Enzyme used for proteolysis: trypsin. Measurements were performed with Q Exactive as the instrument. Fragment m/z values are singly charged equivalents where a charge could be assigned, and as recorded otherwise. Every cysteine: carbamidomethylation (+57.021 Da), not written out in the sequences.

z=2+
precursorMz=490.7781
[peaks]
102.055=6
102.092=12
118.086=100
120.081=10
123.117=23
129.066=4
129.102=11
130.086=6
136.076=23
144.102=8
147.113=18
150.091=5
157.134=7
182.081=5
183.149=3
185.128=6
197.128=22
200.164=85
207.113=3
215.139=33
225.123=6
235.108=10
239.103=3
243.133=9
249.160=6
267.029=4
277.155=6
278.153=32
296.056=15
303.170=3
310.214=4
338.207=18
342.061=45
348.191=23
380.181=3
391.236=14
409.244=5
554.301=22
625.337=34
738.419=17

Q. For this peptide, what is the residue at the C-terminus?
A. K (lysine).

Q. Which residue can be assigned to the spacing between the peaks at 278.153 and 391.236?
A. The gap comes to 113.083. The residue that fits is leucine or isoleucine (L/I), residue mass 113.084.

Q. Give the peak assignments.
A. a1 (102.055) | y1-H2O (129.102) | y1-NH3 (130.086) | imm Y (136.076) | y1 (147.113) | a2 (215.139) | b2-H2O (225.123) | b2 (243.133) | y2 (278.153) | b3-H2O (338.207) | int(LAY) (348.191) | y3 (391.236) | b4-H2O (409.244) | y4 (554.301) | y5 (625.337) | y6 (738.419)

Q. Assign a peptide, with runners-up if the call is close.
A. ELLAYIMK
Confidence in the match: confident, 99%

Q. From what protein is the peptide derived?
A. Alanine--glyoxylate aminotransferase (agxtb, Q6PHK4), residues 365 to 372.